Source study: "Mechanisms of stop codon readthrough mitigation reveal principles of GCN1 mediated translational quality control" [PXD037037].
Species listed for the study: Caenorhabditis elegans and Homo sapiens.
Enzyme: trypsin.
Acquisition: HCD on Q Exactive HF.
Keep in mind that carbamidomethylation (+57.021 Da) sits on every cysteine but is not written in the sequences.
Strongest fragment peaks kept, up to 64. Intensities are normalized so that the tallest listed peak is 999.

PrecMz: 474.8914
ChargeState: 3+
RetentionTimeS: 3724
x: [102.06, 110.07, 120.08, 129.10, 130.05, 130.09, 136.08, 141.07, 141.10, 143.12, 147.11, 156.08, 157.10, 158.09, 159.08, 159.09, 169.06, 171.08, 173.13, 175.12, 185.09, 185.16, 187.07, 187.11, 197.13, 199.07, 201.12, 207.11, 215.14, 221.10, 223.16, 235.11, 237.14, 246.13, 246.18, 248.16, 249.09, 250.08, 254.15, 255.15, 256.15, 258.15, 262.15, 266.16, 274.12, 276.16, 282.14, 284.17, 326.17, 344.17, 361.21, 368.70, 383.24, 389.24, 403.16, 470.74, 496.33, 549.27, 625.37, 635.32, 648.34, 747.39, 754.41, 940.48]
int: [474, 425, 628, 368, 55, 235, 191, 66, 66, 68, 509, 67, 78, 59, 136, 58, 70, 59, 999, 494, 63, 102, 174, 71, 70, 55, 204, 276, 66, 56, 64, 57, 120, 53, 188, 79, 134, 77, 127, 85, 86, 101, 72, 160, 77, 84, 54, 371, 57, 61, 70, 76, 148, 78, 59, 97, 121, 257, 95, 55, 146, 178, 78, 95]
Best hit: M[Oxidation]TSFGEEELVHK
Match probability: 0.99
Mods: oxidation on M1
Precursor error: +1.9 ppm
Share of listed intensity explained: 42%
Cleavages seen: 8 of 11
Source protein: RING-type domain-containing protein (C18B12.4, Q9XX98)
Residues: 34-45
Order taken from the database: M1-T2, S3-F4, G5-E6
Peak labels:
  147.11 y1
  284.17 y2
  383.24 y3
  496.33 y4
  625.37 y5
  754.41 y6
  940.48 y8
  470.74 y8++
  249.09 b2
  129.10 y1-H2O
  130.09 y1-NH3
  266.16 y2-H2O
  368.70 y6-H2O++
  185.09 b2-CH4SO
  221.10 a2
  102.06 Imm-E
  110.07 Imm-H
  120.08 Imm-F